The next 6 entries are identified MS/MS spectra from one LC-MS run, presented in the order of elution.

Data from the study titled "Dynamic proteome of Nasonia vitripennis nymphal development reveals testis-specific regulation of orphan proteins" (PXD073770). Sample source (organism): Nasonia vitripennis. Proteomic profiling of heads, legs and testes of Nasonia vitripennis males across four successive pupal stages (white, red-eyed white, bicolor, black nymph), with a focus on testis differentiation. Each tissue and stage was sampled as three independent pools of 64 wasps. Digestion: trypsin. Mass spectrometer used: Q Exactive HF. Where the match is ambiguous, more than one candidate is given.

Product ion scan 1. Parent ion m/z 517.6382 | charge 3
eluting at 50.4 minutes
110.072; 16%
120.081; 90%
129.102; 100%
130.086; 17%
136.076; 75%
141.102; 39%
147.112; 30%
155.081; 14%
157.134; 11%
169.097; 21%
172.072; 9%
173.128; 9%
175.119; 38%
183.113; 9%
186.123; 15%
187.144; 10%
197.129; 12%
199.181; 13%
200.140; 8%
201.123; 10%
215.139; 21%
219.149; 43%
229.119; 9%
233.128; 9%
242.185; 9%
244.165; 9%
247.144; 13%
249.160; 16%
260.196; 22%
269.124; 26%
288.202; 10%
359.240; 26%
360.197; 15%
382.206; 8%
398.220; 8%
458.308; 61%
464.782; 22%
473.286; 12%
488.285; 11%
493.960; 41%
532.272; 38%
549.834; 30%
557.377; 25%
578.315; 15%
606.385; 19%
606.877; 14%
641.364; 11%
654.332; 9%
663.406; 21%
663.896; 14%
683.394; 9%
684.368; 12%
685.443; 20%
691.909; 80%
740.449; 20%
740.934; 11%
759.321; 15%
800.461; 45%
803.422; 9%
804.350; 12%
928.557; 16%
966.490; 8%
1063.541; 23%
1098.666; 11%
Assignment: APGNLGLKDQVVALR, probability 99%
Modifications: none; Precursor error: -0.8 ppm; Explained intensity: 36%
Peak labels:
110.072; 16% = unassigned
120.081; 90% = unassigned
129.102; 100% = unassigned
130.086; 17% = unassigned
136.076; 75% = unassigned
141.102; 39% = a2
147.112; 30% = unassigned
155.081; 14% = unassigned
157.134; 11% = unassigned
169.097; 21% = b2
172.072; 9% = unassigned
173.128; 9% = unassigned
175.119; 38% = y1
183.113; 9% = unassigned
186.123; 15% = unassigned
187.144; 10% = unassigned
197.129; 12% = unassigned
199.181; 13% = unassigned
200.140; 8% = unassigned
201.123; 10% = unassigned
215.139; 21% = unassigned
219.149; 43% = unassigned
229.119; 9% = unassigned
233.128; 9% = unassigned
242.185; 9% = unassigned
244.165; 9% = unassigned
247.144; 13% = unassigned
249.160; 16% = unassigned
260.196; 22% = unassigned
269.124; 26% = internal-PGN
288.202; 10% = y2
359.240; 26% = y3
360.197; 15% = unassigned
382.206; 8% = internal-PGNL
398.220; 8% = unassigned
458.308; 61% = y4
464.782; 22% = y8²⁺
473.286; 12% = unassigned
488.285; 11% = unassigned
493.960; 41% = y14³⁺
532.272; 38% = unassigned
549.834; 30% = y10²⁺
557.377; 25% = y5
578.315; 15% = unassigned
606.385; 19% = unassigned
606.877; 14% = unassigned
641.364; 11% = unassigned
654.332; 9% = unassigned
663.406; 21% = unassigned
663.896; 14% = unassigned
683.394; 9% = y13-NH3²⁺
684.368; 12% = unassigned
685.443; 20% = unassigned
691.909; 80% = y13²⁺
740.449; 20% = unassigned
740.934; 11% = unassigned
759.321; 15% = unassigned
800.461; 45% = y7
803.422; 9% = unassigned
804.350; 12% = unassigned
928.557; 16% = y8
966.490; 8% = unassigned
1063.541; 23% = unassigned
1098.666; 11% = y10

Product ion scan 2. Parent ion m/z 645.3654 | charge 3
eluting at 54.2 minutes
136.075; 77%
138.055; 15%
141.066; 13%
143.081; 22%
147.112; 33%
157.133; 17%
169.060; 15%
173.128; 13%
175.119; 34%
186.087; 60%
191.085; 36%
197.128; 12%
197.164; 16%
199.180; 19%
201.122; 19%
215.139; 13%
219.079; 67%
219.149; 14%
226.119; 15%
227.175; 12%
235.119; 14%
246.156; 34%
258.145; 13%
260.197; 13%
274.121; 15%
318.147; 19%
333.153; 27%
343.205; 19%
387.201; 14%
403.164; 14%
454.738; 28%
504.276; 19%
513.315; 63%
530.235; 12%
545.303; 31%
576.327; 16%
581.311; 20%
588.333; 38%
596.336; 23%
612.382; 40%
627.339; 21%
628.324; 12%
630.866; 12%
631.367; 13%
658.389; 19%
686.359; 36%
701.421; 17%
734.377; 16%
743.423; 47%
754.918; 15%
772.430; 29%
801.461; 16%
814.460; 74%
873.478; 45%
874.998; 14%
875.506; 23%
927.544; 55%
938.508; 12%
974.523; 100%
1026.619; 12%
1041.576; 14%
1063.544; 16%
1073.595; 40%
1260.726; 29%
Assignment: ANFVNKPHVIAMVGLPAR, probability 99%
Modifications: none; Precursor error: +1.2 ppm; Explained intensity: 39%
Peak labels:
136.075; 77% = unassigned
138.055; 15% = unassigned
141.066; 13% = unassigned
143.081; 22% = unassigned
147.112; 33% = unassigned
157.133; 17% = unassigned
169.060; 15% = b2-NH3
173.128; 13% = unassigned
175.119; 34% = y1
186.087; 60% = b2
191.085; 36% = unassigned
197.128; 12% = unassigned
197.164; 16% = unassigned
199.180; 19% = unassigned
201.122; 19% = unassigned
215.139; 13% = unassigned
219.079; 67% = unassigned
219.149; 14% = unassigned
226.119; 15% = unassigned
227.175; 12% = unassigned
235.119; 14% = unassigned
246.156; 34% = y2
258.145; 13% = unassigned
260.197; 13% = unassigned
274.121; 15% = unassigned
318.147; 19% = unassigned
333.153; 27% = b3
343.205; 19% = y3
387.201; 14% = unassigned
403.164; 14% = unassigned
454.738; 28% = b8²⁺
504.276; 19% = b9²⁺
513.315; 63% = y5
530.235; 12% = unassigned
545.303; 31% = unassigned
576.327; 16% = unassigned
581.311; 20% = unassigned
588.333; 38% = unassigned
596.336; 23% = b11²⁺
612.382; 40% = y6
627.339; 21% = unassigned
628.324; 12% = unassigned
630.866; 12% = y12²⁺
631.367; 13% = y12²⁺ 13C
658.389; 19% = unassigned
686.359; 36% = unassigned
701.421; 17% = unassigned
734.377; 16% = unassigned
743.423; 47% = y7
754.918; 15% = unassigned
772.430; 29% = unassigned
801.461; 16% = y15²⁺
814.460; 74% = y8
873.478; 45% = unassigned
874.998; 14% = y16²⁺
875.506; 23% = y16²⁺ 13C
927.544; 55% = y9
938.508; 12% = unassigned
974.523; 100% = unassigned
1026.619; 12% = y10
1041.576; 14% = unassigned
1063.544; 16% = unassigned
1073.595; 40% = unassigned
1260.726; 29% = y12

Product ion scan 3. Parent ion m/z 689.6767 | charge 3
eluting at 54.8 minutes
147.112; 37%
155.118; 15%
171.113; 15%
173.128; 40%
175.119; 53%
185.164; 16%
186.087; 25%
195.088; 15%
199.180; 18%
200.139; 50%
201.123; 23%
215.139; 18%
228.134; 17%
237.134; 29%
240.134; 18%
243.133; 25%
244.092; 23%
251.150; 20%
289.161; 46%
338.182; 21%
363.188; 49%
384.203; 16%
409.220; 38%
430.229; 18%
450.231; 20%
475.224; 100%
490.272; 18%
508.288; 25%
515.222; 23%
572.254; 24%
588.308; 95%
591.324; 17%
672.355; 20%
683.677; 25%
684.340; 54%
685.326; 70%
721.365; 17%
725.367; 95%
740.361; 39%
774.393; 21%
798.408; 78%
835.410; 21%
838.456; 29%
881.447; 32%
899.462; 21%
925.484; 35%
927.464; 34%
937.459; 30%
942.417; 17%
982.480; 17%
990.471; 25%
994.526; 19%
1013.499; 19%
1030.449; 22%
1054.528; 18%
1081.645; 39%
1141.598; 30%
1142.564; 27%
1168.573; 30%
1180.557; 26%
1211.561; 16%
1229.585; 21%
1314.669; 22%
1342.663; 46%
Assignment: [+42.0106]-SRNDGLLTNESLHLGENR, probability 99%
Modifications: acetylation on the N-terminus; Precursor error: -2.8 ppm; Explained intensity: 60%; Taxon: Nasonia vitripennis
Peak labels:
147.112; 37% = unassigned
155.118; 15% = unassigned
171.113; 15% = internal-GL
173.128; 40% = internal-SL-CO
175.119; 53% = y1
185.164; 16% = unassigned
186.087; 25% = unassigned
195.088; 15% = unassigned
199.180; 18% = unassigned
200.139; 50% = unassigned
201.123; 23% = internal-SL
215.139; 18% = internal-LT
228.134; 17% = unassigned
237.134; 29% = unassigned
240.134; 18% = unassigned
243.133; 25% = unassigned
244.092; 23% = internal-NE
251.150; 20% = internal-LH
289.161; 46% = y2
338.182; 21% = internal-SLH
363.188; 49% = y6²⁺
384.203; 16% = unassigned
409.220; 38% = unassigned
430.229; 18% = unassigned
450.231; 20% = b8²⁺
475.224; 100% = y4
490.272; 18% = unassigned
508.288; 25% = unassigned
515.222; 23% = b4
572.254; 24% = b5
588.308; 95% = y5
591.324; 17% = unassigned
672.355; 20% = unassigned
683.677; 25% = prec-H2O³⁺
684.340; 54% = unassigned
685.326; 70% = b6
721.365; 17% = unassigned
725.367; 95% = y6
740.361; 39% = b13²⁺
774.393; 21% = unassigned
798.408; 78% = b7
835.410; 21% = unassigned
838.456; 29% = y7
881.447; 32% = b8-H2O
899.462; 21% = b8
925.484; 35% = y8
927.464; 34% = unassigned
937.459; 30% = unassigned
942.417; 17% = unassigned
982.480; 17% = unassigned
990.471; 25% = unassigned
994.526; 19% = unassigned
1013.499; 19% = b9
1030.449; 22% = unassigned
1054.528; 18% = y9
1081.645; 39% = unassigned
1141.598; 30% = unassigned
1142.564; 27% = b10
1168.573; 30% = y10
1180.557; 26% = unassigned
1211.561; 16% = b11-H2O
1229.585; 21% = b11
1314.669; 22% = a12
1342.663; 46% = b12

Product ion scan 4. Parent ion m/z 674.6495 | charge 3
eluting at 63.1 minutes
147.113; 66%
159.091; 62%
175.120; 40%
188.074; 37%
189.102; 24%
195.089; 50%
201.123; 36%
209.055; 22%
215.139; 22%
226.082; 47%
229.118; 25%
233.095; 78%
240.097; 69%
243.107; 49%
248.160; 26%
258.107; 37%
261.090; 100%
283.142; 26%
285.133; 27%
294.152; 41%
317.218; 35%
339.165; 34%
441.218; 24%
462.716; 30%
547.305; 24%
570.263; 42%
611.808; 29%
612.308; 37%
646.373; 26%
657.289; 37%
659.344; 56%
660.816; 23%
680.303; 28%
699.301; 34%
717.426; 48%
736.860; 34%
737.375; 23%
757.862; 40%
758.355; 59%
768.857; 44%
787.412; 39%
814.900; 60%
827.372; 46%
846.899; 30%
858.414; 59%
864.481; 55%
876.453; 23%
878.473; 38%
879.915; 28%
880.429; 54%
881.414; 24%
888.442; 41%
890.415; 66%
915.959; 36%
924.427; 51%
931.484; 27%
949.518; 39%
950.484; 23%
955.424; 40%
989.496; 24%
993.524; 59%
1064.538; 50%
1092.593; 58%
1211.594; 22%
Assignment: NQSGVSEGALKEFSM[+15.9949]M[+15.9949]FK, probability 90%
Modifications: oxidation on M15 and oxidation on M16; Precursor error: +1.6 ppm; Explained intensity: 23%
Peak labels:
147.113; 66% = y1
159.091; 62% = unassigned
175.120; 40% = unassigned
188.074; 37% = unassigned
189.102; 24% = unassigned
195.089; 50% = unassigned
201.123; 36% = unassigned
209.055; 22% = unassigned
215.139; 22% = unassigned
226.082; 47% = b2-NH3
229.118; 25% = unassigned
233.095; 78% = unassigned
240.097; 69% = unassigned
243.107; 49% = b2
248.160; 26% = unassigned
258.107; 37% = unassigned
261.090; 100% = unassigned
283.142; 26% = unassigned
285.133; 27% = unassigned
294.152; 41% = unassigned
317.218; 35% = unassigned
339.165; 34% = unassigned
441.218; 24% = y3
462.716; 30% = unassigned
547.305; 24% = unassigned
570.263; 42% = unassigned
611.808; 29% = unassigned
612.308; 37% = unassigned
646.373; 26% = unassigned
657.289; 37% = unassigned
659.344; 56% = unassigned
660.816; 23% = y11²⁺
680.303; 28% = unassigned
699.301; 34% = unassigned
717.426; 48% = unassigned
736.860; 34% = y13-CH4SO²⁺
737.375; 23% = unassigned
757.862; 40% = unassigned
758.355; 59% = y6-CH4SO
768.857; 44% = y13²⁺
787.412; 39% = unassigned
814.900; 60% = y15-CH4SO²⁺
827.372; 46% = unassigned
846.899; 30% = y15²⁺
858.414; 59% = y16-CH4SO²⁺
864.481; 55% = unassigned
876.453; 23% = unassigned
878.473; 38% = unassigned
879.915; 28% = unassigned
880.429; 54% = unassigned
881.414; 24% = y16-H2O²⁺
888.442; 41% = unassigned
890.415; 66% = y16²⁺
915.959; 36% = unassigned
924.427; 51% = unassigned
931.484; 27% = unassigned
949.518; 39% = unassigned
950.484; 23% = unassigned
955.424; 40% = unassigned
989.496; 24% = unassigned
993.524; 59% = unassigned
1064.538; 50% = unassigned
1092.593; 58% = unassigned
1211.594; 22% = unassigned
Probable second peptide in the scan: EQVEFAVEAISK, charge 2, m/z 675.35; its peaks: b2 258.107, y5 547.305, y6 646.373, y8 864.481, y9 993.524, y10 1092.593

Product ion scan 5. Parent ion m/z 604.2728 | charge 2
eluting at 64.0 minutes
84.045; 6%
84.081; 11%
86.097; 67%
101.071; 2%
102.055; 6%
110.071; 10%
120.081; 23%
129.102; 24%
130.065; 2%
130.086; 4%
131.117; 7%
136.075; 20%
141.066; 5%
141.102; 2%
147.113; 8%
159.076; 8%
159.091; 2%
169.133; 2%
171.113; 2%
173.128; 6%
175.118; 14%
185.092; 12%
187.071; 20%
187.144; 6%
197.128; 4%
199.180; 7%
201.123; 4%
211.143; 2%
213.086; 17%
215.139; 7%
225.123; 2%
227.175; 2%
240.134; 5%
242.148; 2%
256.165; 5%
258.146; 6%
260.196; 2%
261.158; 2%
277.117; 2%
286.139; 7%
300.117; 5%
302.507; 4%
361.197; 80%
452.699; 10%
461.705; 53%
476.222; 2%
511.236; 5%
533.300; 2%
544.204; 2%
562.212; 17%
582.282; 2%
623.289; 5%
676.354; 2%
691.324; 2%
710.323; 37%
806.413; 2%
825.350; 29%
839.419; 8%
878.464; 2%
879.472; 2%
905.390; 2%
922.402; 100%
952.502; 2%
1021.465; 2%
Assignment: ADVPDSFDWR, probability 99%
Modifications: none; Precursor error: +0.4 ppm; Explained intensity: 64%; Taxon: Nasonia vitripennis
Peak labels:
84.045; 6% = unassigned
84.081; 11% = unassigned
86.097; 67% = unassigned
101.071; 2% = unassigned
102.055; 6% = unassigned
110.071; 10% = unassigned
120.081; 23% = immonium F
129.102; 24% = unassigned
130.065; 2% = unassigned
130.086; 4% = unassigned
131.117; 7% = unassigned
136.075; 20% = unassigned
141.066; 5% = unassigned
141.102; 2% = unassigned
147.113; 8% = unassigned
159.076; 8% = a2
159.091; 2% = immonium W
169.133; 2% = internal-VP-CO
171.113; 2% = unassigned
173.128; 6% = unassigned
175.118; 14% = y1
185.092; 12% = internal-PD-CO
187.071; 20% = b2
187.144; 6% = unassigned
197.128; 4% = internal-VP
199.180; 7% = unassigned
201.123; 4% = unassigned
211.143; 2% = unassigned
213.086; 17% = internal-PD
215.139; 7% = unassigned
225.123; 2% = unassigned
227.175; 2% = unassigned
240.134; 5% = unassigned
242.148; 2% = unassigned
256.165; 5% = unassigned
258.146; 6% = a3
260.196; 2% = unassigned
261.158; 2% = unassigned
277.117; 2% = unassigned
286.139; 7% = b3
300.117; 5% = internal-PDS
302.507; 4% = unassigned
361.197; 80% = y2
452.699; 10% = y7-H2O²⁺
461.705; 53% = y7²⁺
476.222; 2% = y3
511.236; 5% = y8²⁺
533.300; 2% = unassigned
544.204; 2% = unassigned
562.212; 17% = internal-PDSFD
582.282; 2% = unassigned
623.289; 5% = y4
676.354; 2% = unassigned
691.324; 2% = unassigned
710.323; 37% = y5
806.413; 2% = unassigned
825.350; 29% = y6
839.419; 8% = unassigned
878.464; 2% = unassigned
879.472; 2% = unassigned
905.390; 2% = unassigned
922.402; 100% = y7
952.502; 2% = unassigned
1021.465; 2% = y8

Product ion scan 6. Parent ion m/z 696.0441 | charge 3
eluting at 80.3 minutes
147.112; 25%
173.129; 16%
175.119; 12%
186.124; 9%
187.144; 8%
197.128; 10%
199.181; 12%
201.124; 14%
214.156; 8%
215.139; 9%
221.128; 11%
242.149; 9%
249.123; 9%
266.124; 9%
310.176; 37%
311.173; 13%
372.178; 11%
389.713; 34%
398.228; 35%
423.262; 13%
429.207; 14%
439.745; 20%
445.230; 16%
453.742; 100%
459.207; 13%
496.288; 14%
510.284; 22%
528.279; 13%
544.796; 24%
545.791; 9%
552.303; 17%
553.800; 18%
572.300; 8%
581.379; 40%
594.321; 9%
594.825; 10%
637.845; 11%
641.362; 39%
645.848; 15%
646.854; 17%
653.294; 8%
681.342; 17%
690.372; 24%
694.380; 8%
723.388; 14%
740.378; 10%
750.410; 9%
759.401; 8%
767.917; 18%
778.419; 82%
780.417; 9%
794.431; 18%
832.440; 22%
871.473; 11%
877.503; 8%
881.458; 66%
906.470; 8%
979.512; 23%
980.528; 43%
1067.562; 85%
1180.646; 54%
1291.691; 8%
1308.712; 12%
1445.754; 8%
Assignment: KGQDVIHQLSVSLEELYK, probability 99%
Modifications: none; Precursor error: -0.1 ppm; Explained intensity: 80%; Taxon: Nasonia vitripennis
Peak labels:
147.112; 25% = y1
173.129; 16% = internal-LS-CO
175.119; 12% = unassigned
186.124; 9% = b2
187.144; 8% = unassigned
197.128; 10% = unassigned
199.181; 12% = unassigned
201.124; 14% = internal-LS
214.156; 8% = internal-QL-CO
215.139; 9% = unassigned
221.128; 11% = unassigned
242.149; 9% = internal-QL
249.123; 9% = unassigned
266.124; 9% = internal-HQ
310.176; 37% = y2
311.173; 13% = unassigned
372.178; 11% = internal-LEE
389.713; 34% = b7²⁺
398.228; 35% = unassigned
423.262; 13% = y3
429.207; 14% = b4
439.745; 20% = unassigned
445.230; 16% = b8-NH3²⁺
453.742; 100% = b8²⁺
459.207; 13% = internal-SLEE
496.288; 14% = unassigned
510.284; 22% = b9²⁺
528.279; 13% = b5
544.796; 24% = b10-H2O²⁺
545.791; 9% = unassigned
552.303; 17% = y4
553.800; 18% = b10²⁺
572.300; 8% = unassigned
581.379; 40% = unassigned
594.321; 9% = b11-H2O²⁺
594.825; 10% = b11-NH3²⁺
637.845; 11% = b12-H2O²⁺
641.362; 39% = b6
645.848; 15% = y11-H2O²⁺
646.854; 17% = b12²⁺
653.294; 8% = unassigned
681.342; 17% = y5
690.372; 24% = prec-NH3³⁺
694.380; 8% = b13-H2O²⁺
723.388; 14% = y12²⁺
740.378; 10% = unassigned
750.410; 9% = unassigned
759.401; 8% = b14-NH3²⁺
767.917; 18% = b14²⁺
778.419; 82% = b7
780.417; 9% = unassigned
794.431; 18% = y6
832.440; 22% = b15²⁺
871.473; 11% = unassigned
877.503; 8% = unassigned
881.458; 66% = y7
906.470; 8% = b8
979.512; 23% = y17²⁺
980.528; 43% = y8
1067.562; 85% = y9
1180.646; 54% = y10
1291.691; 8% = y11-NH3
1308.712; 12% = y11
1445.754; 8% = y12